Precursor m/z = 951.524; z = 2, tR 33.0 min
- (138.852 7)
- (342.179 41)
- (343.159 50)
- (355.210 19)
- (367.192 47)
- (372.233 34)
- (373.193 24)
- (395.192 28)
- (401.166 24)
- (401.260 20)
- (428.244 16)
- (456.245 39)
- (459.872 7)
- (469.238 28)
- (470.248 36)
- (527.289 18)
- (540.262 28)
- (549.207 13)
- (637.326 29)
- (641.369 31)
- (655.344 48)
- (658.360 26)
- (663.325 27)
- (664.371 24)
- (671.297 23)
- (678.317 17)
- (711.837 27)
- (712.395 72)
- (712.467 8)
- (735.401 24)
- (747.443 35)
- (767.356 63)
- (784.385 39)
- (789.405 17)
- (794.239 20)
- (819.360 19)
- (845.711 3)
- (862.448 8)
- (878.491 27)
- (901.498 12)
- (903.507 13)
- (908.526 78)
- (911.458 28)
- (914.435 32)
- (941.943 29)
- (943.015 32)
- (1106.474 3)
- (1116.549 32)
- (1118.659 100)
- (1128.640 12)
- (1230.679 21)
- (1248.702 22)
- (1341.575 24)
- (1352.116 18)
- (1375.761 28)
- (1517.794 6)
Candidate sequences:
  EALAAAQEPLPVAPTAPGAK (prob. 90%)
Mods: none | Molecular formula: C85H140N22O27 | Calculated monoisotopic mass: 1901.0258 Da | Organism: Chlamydomonas reinhardtii | Order not fixed by the main ion series: E1-A5, P9-L10, P11-V12, P14-K20
Interpreted peaks: 342.179 is AAAQ internal, 367.192 is b4-H2O+, 456.245 is b5+, 527.289 is b6+, 637.326 is b7-H2O+, 641.369 is y7+, 655.344 is b7+, 712.395 is y8+, 767.356 is b8-NH3+, 784.385 is b8+, 878.491 is y19-NH3++, 908.526 is y10+, 943.015 is prec-NH3++, 1118.659 is y12+, 1230.679 is y13-NH3+, 1375.761 is y14+

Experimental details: Source species: Chlamydomonas reinhardtii. Recorded for this sample: material: purified mitochondria; extract: immunoprecipitation eluate. The protein sample was treated with trypsin for digestion. Mass spectrometer used: Q Exactive.